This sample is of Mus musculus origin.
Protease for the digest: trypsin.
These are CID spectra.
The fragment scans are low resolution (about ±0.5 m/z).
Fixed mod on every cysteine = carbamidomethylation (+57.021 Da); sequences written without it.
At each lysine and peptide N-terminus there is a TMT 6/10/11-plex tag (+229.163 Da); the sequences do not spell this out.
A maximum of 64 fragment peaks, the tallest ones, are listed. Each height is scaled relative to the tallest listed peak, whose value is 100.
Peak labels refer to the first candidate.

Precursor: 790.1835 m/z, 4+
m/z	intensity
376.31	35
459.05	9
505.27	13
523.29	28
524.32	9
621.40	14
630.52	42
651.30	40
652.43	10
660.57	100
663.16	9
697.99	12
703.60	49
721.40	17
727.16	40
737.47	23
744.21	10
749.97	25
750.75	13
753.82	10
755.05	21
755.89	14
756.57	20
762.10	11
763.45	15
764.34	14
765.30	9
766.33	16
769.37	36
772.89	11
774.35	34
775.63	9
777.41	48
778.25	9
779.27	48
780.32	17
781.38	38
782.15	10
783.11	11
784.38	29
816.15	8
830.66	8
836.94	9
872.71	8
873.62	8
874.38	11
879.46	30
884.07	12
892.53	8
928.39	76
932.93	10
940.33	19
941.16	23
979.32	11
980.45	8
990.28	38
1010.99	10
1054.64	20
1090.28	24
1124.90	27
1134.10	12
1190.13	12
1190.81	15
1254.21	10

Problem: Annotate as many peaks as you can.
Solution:
y4: 779.27
b7^2 or a2: 630.52
y3: 651.30
b14^2: 990.28
y1: 376.31
b10^2: 784.38
y2: 523.29
b16^2: 1090.28
b3-H2O: 737.47
b15^2: 1054.64
b13^2: 940.33
y4+i: 780.32
y2-H2O: 505.27
b17^2: 1134.10
b18^2: 1190.13
y5-H2O or b12-H2O^2: 874.38
y6: 979.32
b19^2: 1254.21
y3+i: 652.43
y2+i: 524.32
y5: 892.53
y6+i: 980.45

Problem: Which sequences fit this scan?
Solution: AKPVFEEPPNPTNVEASLQQM(+15.99)K
ID confidence: 0.99